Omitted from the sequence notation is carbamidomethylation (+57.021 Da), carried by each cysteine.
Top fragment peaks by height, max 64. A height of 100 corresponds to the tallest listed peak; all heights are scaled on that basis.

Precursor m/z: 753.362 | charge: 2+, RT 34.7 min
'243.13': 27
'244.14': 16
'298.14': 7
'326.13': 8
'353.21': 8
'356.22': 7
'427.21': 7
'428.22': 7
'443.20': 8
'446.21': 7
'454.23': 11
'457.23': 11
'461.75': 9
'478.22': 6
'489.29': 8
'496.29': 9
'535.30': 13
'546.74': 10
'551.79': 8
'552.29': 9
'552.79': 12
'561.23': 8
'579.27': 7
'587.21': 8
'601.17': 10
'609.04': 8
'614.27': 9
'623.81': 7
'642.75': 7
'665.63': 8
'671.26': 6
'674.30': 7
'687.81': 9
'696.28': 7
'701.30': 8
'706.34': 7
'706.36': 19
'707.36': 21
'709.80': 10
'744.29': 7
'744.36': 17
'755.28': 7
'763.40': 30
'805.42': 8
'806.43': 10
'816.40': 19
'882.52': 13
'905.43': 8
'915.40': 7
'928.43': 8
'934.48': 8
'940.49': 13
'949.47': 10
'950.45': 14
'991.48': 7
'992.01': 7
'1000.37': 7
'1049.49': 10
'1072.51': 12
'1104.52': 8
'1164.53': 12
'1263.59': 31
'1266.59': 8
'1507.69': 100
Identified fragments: y11+ = 1263.59; b2+ = 243.13; y6+ = 706.36; prec-H2O++ = 744.36; y4+ = 535.30; y10+ = 1164.53; b4+ = 457.23; y9+ = 1049.49; y12-H2O++ = 687.81; y8+ = 934.48; y7+ = 805.42; b6+ = 701.30
Leading candidate: IEVDDEVNGFVNR, 99%
Chemical formula: C64H100N18O24; Share of listed intensity explained: 23%; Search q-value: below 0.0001

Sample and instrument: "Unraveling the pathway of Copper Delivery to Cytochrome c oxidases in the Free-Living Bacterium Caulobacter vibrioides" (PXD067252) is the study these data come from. The sample was obtained from Caulobacter vibrioides NA1000. Sample details: strain: NA1000; material: whole cells. The protein sample was treated with trypsin for digestion. The data come from timsTOF Pro.